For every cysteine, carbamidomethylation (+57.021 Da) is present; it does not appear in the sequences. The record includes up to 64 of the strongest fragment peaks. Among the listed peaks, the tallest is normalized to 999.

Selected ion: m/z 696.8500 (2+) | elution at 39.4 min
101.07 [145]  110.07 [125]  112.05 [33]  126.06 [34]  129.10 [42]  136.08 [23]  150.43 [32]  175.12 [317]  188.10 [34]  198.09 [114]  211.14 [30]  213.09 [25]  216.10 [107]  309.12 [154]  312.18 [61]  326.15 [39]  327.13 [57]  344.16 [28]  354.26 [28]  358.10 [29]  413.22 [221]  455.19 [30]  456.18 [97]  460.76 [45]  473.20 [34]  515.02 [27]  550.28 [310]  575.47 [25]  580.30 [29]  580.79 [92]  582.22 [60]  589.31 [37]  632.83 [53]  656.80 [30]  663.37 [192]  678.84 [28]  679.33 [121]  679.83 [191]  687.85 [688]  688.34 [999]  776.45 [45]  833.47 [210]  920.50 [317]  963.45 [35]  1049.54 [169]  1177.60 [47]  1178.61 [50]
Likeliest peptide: QSQESGLLHTHR
Probability correct: 0.99
Could also be: none
PTMs: none | Formula: C57H93N21O20 | Calculated mass: 1391.6906 Da | Share of listed intensity explained: 83% | Protein: Transcription factor AP-2-alpha (TFAP2A, P05549)
Fragment matches: [(175.12, "y1"), (312.18, "y2"), (413.22, "y3"), (550.28, "y4"), (663.37, "y5"), (776.45, "y6"), (833.47, "y7"), (920.50, "y8"), (460.76, "y8 2+"), (1049.54, "y9"), (1177.60, "y10"), (589.31, "y10 2+"), (632.83, "y11 2+"), (216.10, "b2"), (344.16, "b3"), (473.20, "b4"), (580.30, "y10-H2O 2+"), (580.79, "y10-NH3 2+"), (198.09, "b2-H2O"), (326.15, "b3-H2O"), (327.13, "b3-NH3"), (455.19, "b4-H2O"), (456.18, "b4-NH3"), (963.45, "b9-NH3"), (101.07, "a1"), (188.10, "a2"), (687.85, "parent-H2O 2+"), (688.34, "parent-NH3 2+"), (110.07, "H immonium")]

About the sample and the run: Sample origin: Homo sapiens. Sample details: material: cells; extract: HLA class I bound peptides (immunoprecipitation); fraction: SCX fraction 3. Tandem mass spectra were obtained by HCD.